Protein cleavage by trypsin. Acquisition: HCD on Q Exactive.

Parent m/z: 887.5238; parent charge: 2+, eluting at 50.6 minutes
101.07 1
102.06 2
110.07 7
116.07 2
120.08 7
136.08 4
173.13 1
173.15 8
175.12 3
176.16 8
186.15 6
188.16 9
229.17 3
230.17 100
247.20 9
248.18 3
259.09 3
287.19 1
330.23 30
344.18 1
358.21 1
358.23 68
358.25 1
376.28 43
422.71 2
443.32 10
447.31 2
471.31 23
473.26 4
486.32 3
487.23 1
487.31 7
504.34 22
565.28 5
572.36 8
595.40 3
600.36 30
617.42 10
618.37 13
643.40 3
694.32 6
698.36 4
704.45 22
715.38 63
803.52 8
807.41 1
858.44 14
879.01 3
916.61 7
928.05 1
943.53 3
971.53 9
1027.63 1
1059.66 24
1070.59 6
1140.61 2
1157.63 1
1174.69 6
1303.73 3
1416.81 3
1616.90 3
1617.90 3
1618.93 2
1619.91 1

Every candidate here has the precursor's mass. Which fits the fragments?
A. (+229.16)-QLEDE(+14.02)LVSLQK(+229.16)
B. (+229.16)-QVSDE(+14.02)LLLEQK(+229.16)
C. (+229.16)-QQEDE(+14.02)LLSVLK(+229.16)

Option A.

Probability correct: 0.90
Matched peaks:
376.28 y1
504.34 y2
617.42 y3
704.45 y4
803.52 y5
916.61 y6
1059.66 y7
1174.69 y8
1303.73 y9
1416.81 y10
358.23 b1
471.31 b2
600.36 b3
715.38 b4
858.44 b5
971.53 b6
1070.59 b7
1157.63 b8
486.32 y2-H2O
487.31 y2-NH3
698.36 b4-NH3
330.23 a1
443.32 a2
572.36 a3
943.53 a6
879.01 precursor-NH3++
259.09 internal-DE(+14.02)
101.07 imm. Q
102.06 imm. E
230.17 cleaved tag